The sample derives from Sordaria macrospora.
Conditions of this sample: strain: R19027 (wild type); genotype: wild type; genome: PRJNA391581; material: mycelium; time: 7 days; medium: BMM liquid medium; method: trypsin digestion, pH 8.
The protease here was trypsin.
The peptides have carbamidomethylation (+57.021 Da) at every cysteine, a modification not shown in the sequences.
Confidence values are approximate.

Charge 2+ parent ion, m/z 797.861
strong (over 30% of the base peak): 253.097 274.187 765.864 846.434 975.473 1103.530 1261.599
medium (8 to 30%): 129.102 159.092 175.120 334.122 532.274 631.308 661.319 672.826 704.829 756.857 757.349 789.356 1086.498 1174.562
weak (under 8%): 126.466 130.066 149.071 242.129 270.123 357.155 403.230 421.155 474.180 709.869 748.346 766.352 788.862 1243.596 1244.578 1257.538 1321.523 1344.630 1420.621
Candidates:
* WM(ox)SAQEGKEEEVR - 99%
Formula: C66H103N19O25S
Calculated monoisotopic mass: 1593.7093 Da
Share of listed intensity explained: 82%
Cleavages seen: 11 of 12
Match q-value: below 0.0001
Protein: Pre-mRNA-processing factor 39 (SMACR_04574, A0A8S9A5R6)
Residues: 320-332
Protein's organism: Sordaria macrospora
Interpreted peaks: 175.120 y1; 274.187 y2; 403.230 y3; 532.274 y4; 661.319 y5; 846.434 y7; 975.473 y8; 1103.530 y9; 1174.562 y10; 1261.599 y11; 631.308 y11^2; 704.829 y12^2; 334.122 b2; 421.155 b3; 1321.523 b11; 1420.621 b12; 1086.498 y9-NH3; 1243.596 y11-H2O; 1244.578 y11-NH3; 672.826 y12-CH4SO^2; 270.123 b2-CH4SO; 357.155 b3-CH4SO; 474.180 b4-H2O; 1257.538 b11-CH4SO; 765.864 p-CH4SO^2; 788.862 p-H2O^2; 789.356 p-NH3^2; 159.092 immonium W